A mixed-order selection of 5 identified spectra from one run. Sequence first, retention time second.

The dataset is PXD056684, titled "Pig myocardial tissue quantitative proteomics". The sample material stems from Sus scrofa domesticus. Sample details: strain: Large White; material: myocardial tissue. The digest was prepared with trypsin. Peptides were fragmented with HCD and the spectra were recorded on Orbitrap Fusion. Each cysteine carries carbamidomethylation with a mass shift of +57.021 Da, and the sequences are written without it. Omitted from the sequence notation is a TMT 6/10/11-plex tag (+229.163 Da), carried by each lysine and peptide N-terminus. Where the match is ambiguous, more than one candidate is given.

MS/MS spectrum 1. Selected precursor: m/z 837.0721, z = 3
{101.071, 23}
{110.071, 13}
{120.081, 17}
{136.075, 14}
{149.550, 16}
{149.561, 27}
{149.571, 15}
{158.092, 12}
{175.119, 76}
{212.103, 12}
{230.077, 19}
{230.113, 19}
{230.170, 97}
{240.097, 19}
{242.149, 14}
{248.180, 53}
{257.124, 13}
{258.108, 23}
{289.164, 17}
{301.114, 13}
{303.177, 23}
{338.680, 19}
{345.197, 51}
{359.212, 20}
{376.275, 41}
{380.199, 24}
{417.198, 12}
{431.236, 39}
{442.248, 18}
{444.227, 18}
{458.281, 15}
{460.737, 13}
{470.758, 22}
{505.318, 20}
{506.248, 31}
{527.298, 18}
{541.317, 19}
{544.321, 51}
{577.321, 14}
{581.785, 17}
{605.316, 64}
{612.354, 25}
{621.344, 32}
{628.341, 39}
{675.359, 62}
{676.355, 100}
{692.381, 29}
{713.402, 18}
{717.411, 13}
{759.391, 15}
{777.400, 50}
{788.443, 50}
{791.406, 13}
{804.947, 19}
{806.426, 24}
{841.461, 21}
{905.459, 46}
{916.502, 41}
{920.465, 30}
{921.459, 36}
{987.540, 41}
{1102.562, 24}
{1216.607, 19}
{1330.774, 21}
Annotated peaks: {"175.119": "y1 +R", "303.177": "y2 +Q", "431.236": "y3 +Q", "544.321": "y4 +L", "675.359": "y5 +M", "788.443": "y6 +L", "916.502": "y7 +Q", "987.540": "y8 +A", "1102.562": "y9 +D", "1216.607": "y10 +N", "359.212": "b1 +E", "506.248": "b2 +M(+15.99)", "605.316": "b3 +V", "676.355": "b4 +A", "777.400": "b5 +T", "905.459": "b6 +Q", "158.092": "y1-NH3", "527.298": "y4-NH3", "442.248": "b2-CH4SO", "541.317": "b3-CH4SO", "612.354": "b4-CH4SO", "713.402": "b5-CH4SO", "759.391": "b5-H2O", "841.461": "b6-CH4SO", "577.321": "a3", "212.103": "int(TQ-H2O)", "230.077": "int(ND)", "230.113": "int(TQ)", "240.097": "int(QE-H2O)", "242.149": "int(QL)", "257.124": "int(QQ)", "258.108": "int(QE)", "301.114": "int(NDA)", "444.227": "int(AQLM)", "101.071": "imm(Q)", "230.170": "whole tag"}
Assignment: EM(+15.99)VATQQEMNDAQLMLQQR (confidence 99%)
Elution time: 120.7 minutes

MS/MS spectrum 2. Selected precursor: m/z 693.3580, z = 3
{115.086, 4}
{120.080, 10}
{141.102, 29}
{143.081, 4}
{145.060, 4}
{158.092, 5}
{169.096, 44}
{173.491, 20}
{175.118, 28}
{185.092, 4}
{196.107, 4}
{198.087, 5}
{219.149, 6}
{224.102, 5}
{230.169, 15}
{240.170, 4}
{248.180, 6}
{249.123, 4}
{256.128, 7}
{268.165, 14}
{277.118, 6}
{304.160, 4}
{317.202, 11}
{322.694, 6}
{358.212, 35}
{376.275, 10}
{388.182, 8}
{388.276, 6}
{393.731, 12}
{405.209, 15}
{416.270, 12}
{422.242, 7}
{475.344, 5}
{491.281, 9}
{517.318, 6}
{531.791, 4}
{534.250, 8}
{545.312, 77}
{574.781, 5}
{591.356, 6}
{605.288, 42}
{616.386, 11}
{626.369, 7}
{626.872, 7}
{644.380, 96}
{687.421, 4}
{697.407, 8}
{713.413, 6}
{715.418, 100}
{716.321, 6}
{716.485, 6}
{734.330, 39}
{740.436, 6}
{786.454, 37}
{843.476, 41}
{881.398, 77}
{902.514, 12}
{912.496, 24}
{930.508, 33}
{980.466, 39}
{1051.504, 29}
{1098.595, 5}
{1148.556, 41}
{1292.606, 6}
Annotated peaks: {"175.118": "y1 +R", "304.160": "y2 +E", "405.209": "y3 +T", "534.250": "y4 +E", "605.288": "y5 +A", "734.330": "y6 +E", "881.398": "y7 +F", "980.466": "y8 +V", "1051.504": "y9 +A", "1148.556": "y10 +P", "574.781": "y10^2", "1292.606": "y12 +GS", "317.202": "b1 +S", "416.270": "b2 +V", "545.312": "b3 +E", "644.380": "b4 +V", "715.418": "b5 +A", "786.454": "b6 +A", "843.476": "b7 +G", "930.508": "b8 +S", "1098.595": "b10 +PA", "158.092": "y1-NH3", "388.182": "y3-NH3", "716.321": "y6-H2O", "626.369": "b4-H2O", "697.407": "b5-H2O", "912.496": "b8-H2O", "388.276": "a2", "517.318": "a3", "616.386": "a4", "687.421": "a5", "902.514": "a8", "115.086": "int(AA-CO)", "141.102": "int(PA-CO)", "143.081": "int(AA)", "145.060": "int(GS)", "169.096": "int(PA)", "185.092": "int(SP)", "249.123": "int(FE-CO)", "256.128": "int(SPA)", "268.165": "int(PAV)", "277.118": "int(FE)", "120.080": "imm(F)", "230.169": "whole tag"}
Assignment: SVEVAAGSPAVFEAETER (confidence 99%)
Elution time: 113.0 minutes

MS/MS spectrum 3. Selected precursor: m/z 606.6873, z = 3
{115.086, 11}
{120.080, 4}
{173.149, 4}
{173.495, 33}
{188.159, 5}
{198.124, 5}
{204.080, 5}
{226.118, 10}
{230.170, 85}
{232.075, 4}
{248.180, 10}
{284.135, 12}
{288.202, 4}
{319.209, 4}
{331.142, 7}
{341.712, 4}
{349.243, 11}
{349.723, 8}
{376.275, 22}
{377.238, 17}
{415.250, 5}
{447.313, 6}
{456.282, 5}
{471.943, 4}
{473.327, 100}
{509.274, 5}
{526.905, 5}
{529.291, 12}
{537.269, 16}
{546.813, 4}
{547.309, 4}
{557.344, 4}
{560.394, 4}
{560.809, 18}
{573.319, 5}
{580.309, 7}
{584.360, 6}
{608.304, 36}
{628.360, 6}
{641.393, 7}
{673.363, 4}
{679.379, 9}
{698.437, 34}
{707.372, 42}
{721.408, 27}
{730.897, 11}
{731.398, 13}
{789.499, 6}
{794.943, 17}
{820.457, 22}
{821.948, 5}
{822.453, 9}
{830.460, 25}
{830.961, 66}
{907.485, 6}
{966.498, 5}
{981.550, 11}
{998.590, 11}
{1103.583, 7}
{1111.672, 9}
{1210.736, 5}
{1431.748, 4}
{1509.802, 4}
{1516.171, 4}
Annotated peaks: {"376.275": "y1 +K", "473.327": "y2 +P", "698.437": "y4 +PQ", "349.723": "y4^2", "456.282": "y6^2 +GR", "998.590": "y7 +S", "1111.672": "y8 +I", "1210.736": "y9 +V", "641.393": "y10^2 +A", "721.408": "y11^2 +C", "377.238": "b1 +F", "537.269": "b2 +C", "608.304": "b3 +A", "707.372": "b4 +V", "820.457": "b5 +I", "907.485": "b6 +S", "560.809": "b8^2 +GR", "673.363": "b10^2 +PQ", "584.360": "y3-NH3", "1103.583": "b8-NH3", "349.243": "a1", "509.274": "a2", "580.309": "a3", "679.379": "a4", "198.124": "int(PQ-CO)", "204.080": "int(CA-CO)", "226.118": "int(PQ)", "232.075": "int(CA)", "331.142": "int(CAV)", "120.080": "imm(F)", "230.170": "whole tag"}
Assignment: FCAVISGRPQPK (confidence 99%)
Elution time: 66.4 minutes

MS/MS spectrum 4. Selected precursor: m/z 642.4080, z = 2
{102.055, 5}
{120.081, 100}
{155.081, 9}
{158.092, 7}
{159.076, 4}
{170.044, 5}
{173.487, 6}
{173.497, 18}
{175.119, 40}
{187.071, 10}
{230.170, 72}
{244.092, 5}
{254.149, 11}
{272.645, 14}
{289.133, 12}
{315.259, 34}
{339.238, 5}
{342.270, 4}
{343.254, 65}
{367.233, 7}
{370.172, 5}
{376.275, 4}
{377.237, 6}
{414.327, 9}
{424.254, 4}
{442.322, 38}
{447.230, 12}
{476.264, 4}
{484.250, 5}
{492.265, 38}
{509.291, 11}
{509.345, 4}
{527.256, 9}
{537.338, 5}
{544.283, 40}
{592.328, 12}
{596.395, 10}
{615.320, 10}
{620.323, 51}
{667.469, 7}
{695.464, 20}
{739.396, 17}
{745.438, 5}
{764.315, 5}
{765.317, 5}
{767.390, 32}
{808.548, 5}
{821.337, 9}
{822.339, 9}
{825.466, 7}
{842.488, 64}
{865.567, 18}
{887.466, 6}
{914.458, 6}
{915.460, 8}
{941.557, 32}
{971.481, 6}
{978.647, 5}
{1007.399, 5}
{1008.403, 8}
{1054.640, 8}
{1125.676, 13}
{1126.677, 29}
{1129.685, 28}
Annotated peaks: {"175.119": "y1 +R", "476.264": "y4 +GLM", "745.438": "y7 +GVI", "842.488": "y8 +P", "941.557": "y9 +V", "343.254": "b1 +I", "442.322": "b2 +V", "596.395": "b4 +PG", "695.464": "b5 +V", "808.548": "b6 +I", "865.567": "b7 +G", "978.647": "b8 +L", "158.092": "y1-NH3", "289.133": "y2-NH3", "825.466": "y8-NH3", "315.259": "a1", "414.327": "a2", "667.469": "a5", "254.149": "int(VPG)", "367.233": "int(PGVI)", "424.254": "int(PGVIG)", "537.338": "int(PGVIGL)", "230.170": "whole tag"}
Assignment: IVPGVIGLMR (confidence 99%)
Elution time: 178.8 minutes

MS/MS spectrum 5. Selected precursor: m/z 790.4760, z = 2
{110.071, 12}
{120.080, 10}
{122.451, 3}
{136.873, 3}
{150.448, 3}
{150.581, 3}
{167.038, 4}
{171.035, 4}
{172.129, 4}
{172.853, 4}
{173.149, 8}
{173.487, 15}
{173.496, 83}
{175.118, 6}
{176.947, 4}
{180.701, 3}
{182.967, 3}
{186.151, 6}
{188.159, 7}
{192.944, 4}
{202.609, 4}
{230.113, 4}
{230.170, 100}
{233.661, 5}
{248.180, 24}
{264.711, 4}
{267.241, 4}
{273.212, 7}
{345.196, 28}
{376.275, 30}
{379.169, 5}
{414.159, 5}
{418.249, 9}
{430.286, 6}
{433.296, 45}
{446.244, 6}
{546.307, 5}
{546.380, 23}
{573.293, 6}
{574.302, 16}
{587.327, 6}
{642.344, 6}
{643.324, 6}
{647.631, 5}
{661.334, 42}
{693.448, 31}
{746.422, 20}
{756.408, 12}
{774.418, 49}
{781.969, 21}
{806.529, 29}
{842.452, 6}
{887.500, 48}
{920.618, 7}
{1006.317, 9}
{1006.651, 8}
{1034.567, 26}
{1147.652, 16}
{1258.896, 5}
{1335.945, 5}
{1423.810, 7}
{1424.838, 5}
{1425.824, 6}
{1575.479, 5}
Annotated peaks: {"376.275": "y1 +K", "433.296": "y2 +G", "546.380": "y3 +L", "693.448": "y4 +F", "806.529": "y5 +I", "1006.651": "y7 +SI", "345.196": "b1 +D", "446.244": "b2 +T", "574.302": "b3 +Q", "661.334": "b4 +S", "774.418": "b5 +I", "887.500": "b6 +I", "1034.567": "b7 +F", "1147.652": "b8 +L", "643.324": "b4-H2O", "756.408": "b5-H2O", "418.249": "a2", "546.307": "a3", "746.422": "a5", "230.113": "int(TQ)", "120.080": "imm(F)", "230.170": "whole tag"}
Assignment: DTQSIIFLGK (confidence 99%)
Elution time: 151.5 minutes